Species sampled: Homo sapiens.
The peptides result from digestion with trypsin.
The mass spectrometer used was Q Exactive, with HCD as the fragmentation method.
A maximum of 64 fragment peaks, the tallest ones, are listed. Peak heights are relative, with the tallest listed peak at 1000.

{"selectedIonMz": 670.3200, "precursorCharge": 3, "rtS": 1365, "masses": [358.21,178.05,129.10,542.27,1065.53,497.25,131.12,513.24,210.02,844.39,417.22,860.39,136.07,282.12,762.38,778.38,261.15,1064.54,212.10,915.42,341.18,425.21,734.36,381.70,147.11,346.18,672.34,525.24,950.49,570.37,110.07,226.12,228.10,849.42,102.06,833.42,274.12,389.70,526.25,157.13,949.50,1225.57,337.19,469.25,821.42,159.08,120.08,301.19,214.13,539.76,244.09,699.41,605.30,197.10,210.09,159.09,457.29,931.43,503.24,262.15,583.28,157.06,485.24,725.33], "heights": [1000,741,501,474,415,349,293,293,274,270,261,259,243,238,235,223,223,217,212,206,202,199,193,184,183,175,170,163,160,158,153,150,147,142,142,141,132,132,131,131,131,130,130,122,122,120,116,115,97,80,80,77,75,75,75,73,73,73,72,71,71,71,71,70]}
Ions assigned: nothing assigned
Call: unidentified
Precursor neutral mass: 2007.938 Da